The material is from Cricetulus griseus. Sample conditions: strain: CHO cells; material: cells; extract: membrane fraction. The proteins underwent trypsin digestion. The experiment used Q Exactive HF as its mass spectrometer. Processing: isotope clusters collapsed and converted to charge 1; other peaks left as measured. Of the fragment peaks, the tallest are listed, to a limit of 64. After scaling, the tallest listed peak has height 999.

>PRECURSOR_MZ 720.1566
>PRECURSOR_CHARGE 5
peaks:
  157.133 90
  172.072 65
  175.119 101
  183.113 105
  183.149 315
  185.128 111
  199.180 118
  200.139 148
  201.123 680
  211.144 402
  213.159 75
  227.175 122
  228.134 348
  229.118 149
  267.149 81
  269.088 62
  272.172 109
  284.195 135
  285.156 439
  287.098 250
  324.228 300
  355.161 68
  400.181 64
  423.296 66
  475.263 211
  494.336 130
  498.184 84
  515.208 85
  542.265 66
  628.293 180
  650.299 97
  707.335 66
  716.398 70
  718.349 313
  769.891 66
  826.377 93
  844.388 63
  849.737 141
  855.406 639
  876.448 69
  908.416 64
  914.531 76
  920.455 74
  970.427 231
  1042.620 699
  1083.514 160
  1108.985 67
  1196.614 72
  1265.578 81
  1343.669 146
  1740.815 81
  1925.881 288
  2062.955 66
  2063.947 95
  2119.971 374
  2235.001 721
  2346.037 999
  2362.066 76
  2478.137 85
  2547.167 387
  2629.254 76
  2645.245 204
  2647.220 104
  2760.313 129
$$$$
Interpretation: DLDGNIPLLVAIQN[+0.9840]GHGEVC[+57.0215]HFLLDHGADVNSR
Est. probability: 0.75
Next best: DLDGNIPLLVAIQNGHGEVC[+57.0215]HFLLDHGADVNSR selected as M+1, probability 0.10
Either deamidation, or the instrument picked a heavier isotope.
Neutral mass: 3595.747 Da
Peak assignments for the first candidate:
| m/z | ion |
|---|---|
| 157.133 | internal AI-28 |
| 172.072 | internal GN |
| 175.119 | y1 |
| 183.149 | internal IP-28 |
| 185.128 | internal AI |
| 199.180 | internal LL-28 |
| 200.139 | internal NI-28 |
| 201.123 | a2 |
| 211.144 | internal IP |
| 213.159 | internal LV |
| 227.175 | internal LL |
| 228.134 | internal NI |
| 229.118 | b2 |
| 284.195 | internal LVA |
| 285.156 | internal GNI |
| 287.098 | internal DGN |
| 324.228 | internal IPL |
| 400.181 | internal LDGN |
| 423.296 | internal PLLV |
| 475.263 | y4 |
| 494.336 | internal PLLVA |
| 498.184 | b5-17 |
| 515.208 | b5 |
| 542.265 | y10^2 |
| 628.293 | b6 |
| 707.335 | y19^3 |
| 718.349 | y7 |
| 849.737 | y23^3 |
| 855.406 | y8 |
| 876.448 | b24^3 |
| 920.455 | y25^3 |
| 970.427 | y9 |
| 1083.514 | y10 |
| 1108.985 | y20-18^2 |
| 1196.614 | y11 |
| 1265.578 | y23-17^2 |
| 1343.669 | y12 |
| 1925.881 | y17 |
| 2062.955 | y18 |
| 2063.947 | y18+i |
| 2119.971 | y19 |
| 2235.001 | y20 |
| 2346.037 | y21-17 |
| 2547.167 | y23 |
| 2629.254 | y24-17 |